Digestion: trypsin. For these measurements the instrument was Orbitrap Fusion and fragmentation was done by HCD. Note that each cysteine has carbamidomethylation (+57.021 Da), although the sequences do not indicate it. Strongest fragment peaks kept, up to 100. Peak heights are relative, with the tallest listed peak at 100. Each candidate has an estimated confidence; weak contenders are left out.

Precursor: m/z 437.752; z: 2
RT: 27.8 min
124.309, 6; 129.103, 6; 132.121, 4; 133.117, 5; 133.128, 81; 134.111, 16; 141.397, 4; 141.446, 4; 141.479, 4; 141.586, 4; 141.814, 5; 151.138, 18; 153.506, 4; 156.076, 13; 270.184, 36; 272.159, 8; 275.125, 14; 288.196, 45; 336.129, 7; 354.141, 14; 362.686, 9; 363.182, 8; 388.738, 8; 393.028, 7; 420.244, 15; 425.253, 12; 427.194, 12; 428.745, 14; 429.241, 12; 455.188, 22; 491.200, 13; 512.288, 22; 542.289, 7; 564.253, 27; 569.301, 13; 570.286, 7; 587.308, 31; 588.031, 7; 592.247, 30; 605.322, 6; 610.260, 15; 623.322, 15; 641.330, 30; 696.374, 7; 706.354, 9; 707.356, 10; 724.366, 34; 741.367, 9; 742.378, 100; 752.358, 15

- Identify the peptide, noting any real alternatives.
  - K(+4.03)TESHHK(+4.03), probability 99%

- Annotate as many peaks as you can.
  y1 = 151.138, y2 = 288.196, y3 = 425.253, y4 = 512.288, y5 = 641.330, y6 = 742.378, b5 = 587.308, b6 = 724.366, b6++ = 362.686, y1-H2O = 133.128, y1-NH3 = 134.111, y2-H2O = 270.184, y5-H2O = 623.322, y6-NH3++ = 363.182, b5-H2O = 569.301, b5-NH3 = 570.286, b6-H2O = 706.354, a6 = 696.374, precursor-H2O++ = 428.745, precursor-NH3++ = 429.241, int HH = 275.125, int ESH-H2O = 336.129, int ESH = 354.141, int TESH = 455.188, int ESHH = 491.200

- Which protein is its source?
  Histone H2A type 1-B/E (H2AC4, P04908), residues 120 to 126; it is shared, with other genes numbering 7.

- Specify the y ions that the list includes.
  y1, y2, y3, y4, y5 and y6.